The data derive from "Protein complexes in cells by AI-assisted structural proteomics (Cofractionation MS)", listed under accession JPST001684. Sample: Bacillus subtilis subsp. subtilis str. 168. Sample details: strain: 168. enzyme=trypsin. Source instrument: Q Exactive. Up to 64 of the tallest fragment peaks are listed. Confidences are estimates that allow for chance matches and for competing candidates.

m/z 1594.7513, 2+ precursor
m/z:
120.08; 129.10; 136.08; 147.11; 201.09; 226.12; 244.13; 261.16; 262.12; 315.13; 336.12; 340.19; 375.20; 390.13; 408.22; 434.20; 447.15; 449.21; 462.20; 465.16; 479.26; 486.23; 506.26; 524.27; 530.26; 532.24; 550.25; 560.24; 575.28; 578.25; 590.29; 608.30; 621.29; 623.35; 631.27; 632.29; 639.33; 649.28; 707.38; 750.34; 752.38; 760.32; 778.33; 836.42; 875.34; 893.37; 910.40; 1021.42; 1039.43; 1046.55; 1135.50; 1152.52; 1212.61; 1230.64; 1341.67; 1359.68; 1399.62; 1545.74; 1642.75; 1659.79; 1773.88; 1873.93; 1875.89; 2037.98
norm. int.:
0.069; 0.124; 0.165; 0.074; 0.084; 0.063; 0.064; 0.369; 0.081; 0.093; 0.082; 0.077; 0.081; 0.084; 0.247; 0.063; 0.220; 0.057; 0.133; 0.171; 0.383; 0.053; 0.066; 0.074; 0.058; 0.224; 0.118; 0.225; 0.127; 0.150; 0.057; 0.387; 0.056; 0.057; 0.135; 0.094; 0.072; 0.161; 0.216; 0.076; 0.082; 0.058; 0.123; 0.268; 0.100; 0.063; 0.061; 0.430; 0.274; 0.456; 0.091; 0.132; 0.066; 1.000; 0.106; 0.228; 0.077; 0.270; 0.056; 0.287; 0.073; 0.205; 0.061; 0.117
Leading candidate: EDYGIAENFLYTLNGEEPSPIEVEAFNK
Certainty: secure, 99%
Modified residues: none
Error: +0.2 ppm
Bond coverage: 19 of 27
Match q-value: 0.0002
Protein: Citrate synthase 2 (citZ, P39120)
Protein positions: 148-175
Residues whose order the peaks leave open: E1-G4, N8-F9, T12-L13, G15-E16, P18-S19, P20-I21
Fragment assignments:
- 147.11: y1
- 261.16: y2
- 408.22: y3
- 479.26: y4
- 608.30: y5
- 707.38: y6
- 836.42: y7
- 1046.55: y9
- 1230.64: y11
- 1359.68: y12
- 1545.74: y14
- 1659.79: y15
- 1873.93: y17
- 465.16: b4
- 578.25: b5
- 649.28: b6
- 778.33: b7
- 1039.43: b9
- 1152.52: b10
- 129.10: y1-H2O
- 244.13: y2-NH3
- 590.29: y5-H2O
- 1341.67: y12-H2O
- 1642.75: y15-NH3
- 390.13: b3-H2O
- 447.15: b4-H2O
- 560.24: b5-H2O
- 631.27: b6-H2O
- 760.32: b7-H2O
- 875.34: b8-NH3
- 1021.42: b9-H2O
- 1135.50: b10-NH3
- 1399.62: b12-NH3
- 550.25: a5
- 621.29: a6
- 201.09: AE internal
- 262.12: NF internal
- 315.13: AEN internal
- 336.12: DYG internal
- 340.19: PIE internal
- 375.20: NFL internal
- 449.21: DYGI internal
- 462.20: AENF internal
- 524.27: PSPIE internal
- 120.08: imm(F)
- 136.08: imm(Y)